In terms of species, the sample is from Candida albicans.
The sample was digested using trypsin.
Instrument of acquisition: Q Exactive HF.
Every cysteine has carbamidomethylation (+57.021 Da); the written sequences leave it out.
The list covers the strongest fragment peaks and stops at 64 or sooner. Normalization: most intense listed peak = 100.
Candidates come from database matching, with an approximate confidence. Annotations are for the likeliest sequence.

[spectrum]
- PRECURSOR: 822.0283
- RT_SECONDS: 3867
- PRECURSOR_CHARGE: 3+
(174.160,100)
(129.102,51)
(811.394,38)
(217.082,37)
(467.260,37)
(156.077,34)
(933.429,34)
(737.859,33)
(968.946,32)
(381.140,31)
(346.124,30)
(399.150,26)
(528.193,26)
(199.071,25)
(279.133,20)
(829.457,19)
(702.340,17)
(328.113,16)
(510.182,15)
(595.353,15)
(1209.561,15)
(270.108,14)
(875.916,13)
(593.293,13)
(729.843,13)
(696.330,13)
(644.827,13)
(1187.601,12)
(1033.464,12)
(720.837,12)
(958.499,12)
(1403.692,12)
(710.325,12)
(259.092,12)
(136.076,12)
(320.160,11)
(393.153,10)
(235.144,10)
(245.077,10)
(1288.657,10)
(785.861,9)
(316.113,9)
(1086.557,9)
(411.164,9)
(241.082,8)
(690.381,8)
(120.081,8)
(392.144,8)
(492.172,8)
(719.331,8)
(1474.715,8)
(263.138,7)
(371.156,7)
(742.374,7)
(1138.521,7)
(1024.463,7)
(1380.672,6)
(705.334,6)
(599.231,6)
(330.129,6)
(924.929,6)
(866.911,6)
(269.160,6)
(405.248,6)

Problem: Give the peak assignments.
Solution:
y1: 156.077
y2: 269.160
y4: 467.260
y5: 595.353
y7: 829.457
y8: 958.499
y9: 1086.557
y10: 1187.601
y11: 1288.657
y11^2+: 644.827
y12^2+: 702.340
y13: 1474.715
y13^2+: 737.859
y14^2+: 811.394
y15^2+: 875.916
y16^2+: 933.429
y17^2+: 968.946
y18^2+: 1033.464
b3: 270.108
b4: 399.150
b5: 528.193
b6: 599.231
y15-H2O^2+: 866.911
y18-H2O^2+: 1024.463
b4-H2O: 381.140
b5-H2O: 510.182
a4: 371.156
internal-SE-H2O: 199.071
internal-SE: 217.082
internal-EE-H2O: 241.082
internal-DE: 245.077
internal-EE: 259.092
internal-EAD: 316.113
internal-SEE-H2O: 328.113
internal-EEA: 330.129
internal-SEE: 346.124
internal-DEF: 392.144
imm. F: 120.081

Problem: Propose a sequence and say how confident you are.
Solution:
1. (-17.03)-QASEEADEFADTTQESFKPTLH, probability 0.99

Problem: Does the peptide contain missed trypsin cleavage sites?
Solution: No missed sites.

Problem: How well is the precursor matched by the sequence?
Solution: m/z calculated: 822.0311. Resulting error: -3.4 ppm.